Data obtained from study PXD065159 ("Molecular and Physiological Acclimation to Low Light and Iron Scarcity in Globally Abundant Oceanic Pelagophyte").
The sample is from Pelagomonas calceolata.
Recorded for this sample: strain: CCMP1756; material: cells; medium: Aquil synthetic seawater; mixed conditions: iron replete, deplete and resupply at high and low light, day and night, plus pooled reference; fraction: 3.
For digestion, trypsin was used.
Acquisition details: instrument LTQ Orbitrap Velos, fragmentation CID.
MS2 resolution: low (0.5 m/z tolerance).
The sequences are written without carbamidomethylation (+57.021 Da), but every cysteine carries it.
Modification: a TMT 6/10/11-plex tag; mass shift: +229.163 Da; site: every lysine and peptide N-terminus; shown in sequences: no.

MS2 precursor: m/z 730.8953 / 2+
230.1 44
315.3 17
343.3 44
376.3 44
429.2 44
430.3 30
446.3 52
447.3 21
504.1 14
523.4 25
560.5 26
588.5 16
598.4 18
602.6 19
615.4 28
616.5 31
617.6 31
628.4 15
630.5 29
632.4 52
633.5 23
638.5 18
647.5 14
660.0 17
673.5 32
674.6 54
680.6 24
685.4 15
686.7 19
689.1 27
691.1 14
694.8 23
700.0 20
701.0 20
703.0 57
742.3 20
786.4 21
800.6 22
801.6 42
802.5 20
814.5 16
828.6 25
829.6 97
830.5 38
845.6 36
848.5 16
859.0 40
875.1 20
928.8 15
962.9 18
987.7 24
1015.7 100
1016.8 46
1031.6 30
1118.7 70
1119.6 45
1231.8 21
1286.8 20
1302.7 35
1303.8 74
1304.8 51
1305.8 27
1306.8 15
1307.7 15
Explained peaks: 446.3 is y4, 632.4 is y5, 845.6 is y7, 1031.6 is y8, 1118.7 is y9, 343.3 is b1, 616.5 is b3, 829.6 is b5, 1015.7 is b6, 1286.8 is b9, 615.4 is y5-NH3, 598.4 is b3-H2O, 315.3 is a1, 588.5 is a3, 987.7 is a6, 447.3 is y4 M+1, 633.5 is y5 M+1, 830.5 is b5 M+1, 1016.8 is b6 M+1, 1119.6 is y9 M+1
Matches:
* LSWNVWPSSR	98%
Modified residues: only the fixed ones
Monoisotopic mass: 1459.7775 Da
Precursor mass error: -1.0 ppm
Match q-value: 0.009
Source protein: Protein transport protein SEC23 (PECAL_2P21510, A0A8J2WHU7)
Residues: 17-26
Organism: Pelagomonas calceolata
Observed mass: 1459.776 Da
Stretches of unproven order: N4-V5, P7-S9